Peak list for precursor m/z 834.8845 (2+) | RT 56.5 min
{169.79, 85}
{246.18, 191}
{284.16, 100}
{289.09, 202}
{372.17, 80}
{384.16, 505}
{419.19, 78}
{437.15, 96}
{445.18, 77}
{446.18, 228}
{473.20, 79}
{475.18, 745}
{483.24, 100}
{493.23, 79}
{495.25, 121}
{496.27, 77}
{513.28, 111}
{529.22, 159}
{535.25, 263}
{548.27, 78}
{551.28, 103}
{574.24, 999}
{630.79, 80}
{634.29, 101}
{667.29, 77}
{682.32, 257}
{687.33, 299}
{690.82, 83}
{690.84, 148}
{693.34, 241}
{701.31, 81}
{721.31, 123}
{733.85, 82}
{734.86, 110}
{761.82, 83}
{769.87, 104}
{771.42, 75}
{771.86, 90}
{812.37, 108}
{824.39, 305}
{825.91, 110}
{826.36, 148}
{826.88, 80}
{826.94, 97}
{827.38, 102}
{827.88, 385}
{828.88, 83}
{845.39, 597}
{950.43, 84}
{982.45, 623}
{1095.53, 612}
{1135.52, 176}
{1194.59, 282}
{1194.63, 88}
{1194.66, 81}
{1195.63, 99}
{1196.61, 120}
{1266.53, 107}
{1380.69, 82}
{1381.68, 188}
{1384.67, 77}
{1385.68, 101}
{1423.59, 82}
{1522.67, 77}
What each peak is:
mz,ion
246.18,y(2)
535.25,y(4)
682.32,y(5)
845.39,y(6)
982.45,y(7)
1095.53,y(8)
548.27,y(8)^2
1194.59,y(9)
1380.69,y(10)
690.84,y(10)^2
289.09,b(2)
475.18,b(3)
574.24,b(4)
687.33,b(5)
824.39,b(6)
1423.59,b(10)
1522.67,b(11)
827.38,y(6)-H2O
826.36,parent-NH3^2
437.15,int FC[Carbamidomethyl]E
446.18,int C[Carbamidomethyl]WV
513.28,int VLHY
Rank 1: [Carbamidomethyl]-AC[Carbamidomethyl]WVLHYFC[Carbamidomethyl]EVK (0.90)
Mods: carbamidomethylation on the N-terminus, carbamidomethylation on C2 and carbamidomethylation on C9
Formula: C77H109N19O19S2
Error: -2.6 ppm
Share of listed intensity explained: 57%
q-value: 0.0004
Source protein: Importin-7 (IPO7, O95373)
Protein positions: 476-487
Observed mass: 1667.754 Da
Order taken from the database: A1-C2, C9-E10

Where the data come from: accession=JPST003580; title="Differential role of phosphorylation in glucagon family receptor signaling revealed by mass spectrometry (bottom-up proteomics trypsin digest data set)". The origin of the sample is Homo sapiens. The sample: strain: FreeStyle 293-F; material: cells; treatment: GIP (1-42); dose: 1 µM; time: 10 min. The sample was digested using trypsin.